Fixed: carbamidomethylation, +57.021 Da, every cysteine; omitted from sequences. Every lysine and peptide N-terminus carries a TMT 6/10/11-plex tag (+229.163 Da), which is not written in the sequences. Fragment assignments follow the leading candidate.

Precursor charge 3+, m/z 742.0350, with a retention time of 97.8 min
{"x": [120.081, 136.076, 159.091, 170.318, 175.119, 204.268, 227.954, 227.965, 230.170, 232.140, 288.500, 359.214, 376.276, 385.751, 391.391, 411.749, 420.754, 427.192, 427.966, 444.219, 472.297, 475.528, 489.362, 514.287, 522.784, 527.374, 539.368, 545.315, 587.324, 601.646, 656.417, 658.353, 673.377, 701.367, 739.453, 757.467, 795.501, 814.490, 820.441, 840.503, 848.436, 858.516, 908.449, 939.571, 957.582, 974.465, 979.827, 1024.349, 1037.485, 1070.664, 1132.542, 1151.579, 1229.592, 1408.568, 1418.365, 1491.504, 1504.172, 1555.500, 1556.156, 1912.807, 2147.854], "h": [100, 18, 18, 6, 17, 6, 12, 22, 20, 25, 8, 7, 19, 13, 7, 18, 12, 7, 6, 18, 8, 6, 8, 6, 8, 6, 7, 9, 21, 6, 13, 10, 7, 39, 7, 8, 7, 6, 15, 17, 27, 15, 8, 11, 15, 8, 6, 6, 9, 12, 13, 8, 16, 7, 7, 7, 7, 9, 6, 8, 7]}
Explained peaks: 175.119 y1+ +R; 974.465 y7+; 1132.542 y9+ +GT; 1229.592 y10+ +P; 359.214 b1+ +E; 472.297 b2+ +I; 587.324 b3+ +D; 701.367 b4+ +N; 848.436 b5+ +F; 820.441 a5+; 120.081 immonium F; 136.076 immonium Y; 230.170 tag ion
Peptide matches:
* EIDNFFPGTFEYFNVR | 0.99
PTMs: only the fixed ones; Chemical formula: C103[13C]4H147N22[15N]O29; Calculated mass: 2223.0840 Da; Error: -0.4 ppm; Intensity explained: 39%; Protein match: Protein phosphatase Slingshot (ssh, Q6NN85); Organism: Drosophila melanogaster; Precursor neutral mass: 2223.083 Da; Residues the ladder does not order: G8-T9, F10-V15

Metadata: Organism: Drosophila melanogaster. Recorded for this sample: material: embryos; time: 18-24 h after egg laying; extract: anti-HA immunoprecipitation; mixed conditions: BRWD3-HA IP and Oregon-R control IP, 3 replicates each. The digestion used trypsin. Tandem mass spectra were obtained on Orbitrap Fusion by means of HCD fragmentation.